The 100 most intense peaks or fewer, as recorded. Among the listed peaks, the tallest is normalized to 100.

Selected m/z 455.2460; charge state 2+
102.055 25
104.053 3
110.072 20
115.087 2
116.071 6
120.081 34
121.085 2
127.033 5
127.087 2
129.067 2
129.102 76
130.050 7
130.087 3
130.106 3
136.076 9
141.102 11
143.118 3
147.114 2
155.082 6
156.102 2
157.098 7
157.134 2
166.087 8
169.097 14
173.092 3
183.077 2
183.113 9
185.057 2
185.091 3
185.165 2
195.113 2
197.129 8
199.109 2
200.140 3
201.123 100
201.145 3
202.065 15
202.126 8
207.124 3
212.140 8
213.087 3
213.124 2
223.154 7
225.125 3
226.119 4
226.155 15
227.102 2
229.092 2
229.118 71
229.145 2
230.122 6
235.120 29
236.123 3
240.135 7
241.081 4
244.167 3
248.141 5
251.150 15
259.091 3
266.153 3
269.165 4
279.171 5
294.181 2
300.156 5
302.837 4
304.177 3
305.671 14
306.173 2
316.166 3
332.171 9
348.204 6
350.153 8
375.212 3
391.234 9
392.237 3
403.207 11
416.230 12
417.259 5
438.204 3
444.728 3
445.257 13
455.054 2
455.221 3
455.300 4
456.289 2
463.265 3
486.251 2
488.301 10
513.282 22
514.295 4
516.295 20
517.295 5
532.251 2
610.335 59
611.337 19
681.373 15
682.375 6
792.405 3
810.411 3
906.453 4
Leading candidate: VEAPPHIF, probability 0.99
Mods: none
Calculated monoisotopic mass: 908.4756 Da
Error: +2.0 ppm
Share of listed intensity explained: 60%
Backbone bonds with an ion: 7 of 7
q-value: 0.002
Measured neutral mass: 908.477 Da
Order taken from the database: none
Peak assignments: 166.087 y1, 279.171 y2, 416.230 y3, 513.282 y4, 610.335 y5, 305.671 y5²⁺, 681.373 y6, 810.411 y7, 229.118 b2, 300.156 b3, 316.166 b6²⁺, 792.405 y7-H2O, 201.123 a2, 141.102 int. AP-CO, 169.097 int. AP, 195.113 int. PP, 207.124 int. PH-CO, 223.154 int. HI-CO, 235.120 int. PH, 251.150 int. HI, 332.171 int. PPH, 348.204 int. PHI, 403.207 int. APPH, 445.257 int. PPHI, 102.055 Imm-E, 110.072 Imm-H, 120.081 Imm-F, 121.085 Imm-F M+1, 202.126 a2 M+1, 230.122 b2 M+1, 236.123 int. PH M+1, 306.173 y5²⁺ M+1, 611.337 y5 M+1, 682.375 y6 M+1

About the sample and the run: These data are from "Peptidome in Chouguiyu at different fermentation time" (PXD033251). Organism: Siniperca chuatsi. Sample conditions: material: fermented fish (Chouguiyu); treatment: spontaneous fermentation; time: 8 days fermentation; extract: peptide extract (0.01 M HCl, ethanol deproteinised). These peptides were analyzed without prior protease digestion. The mass spectrometer used was Q Exactive HF, with HCD as the fragmentation method.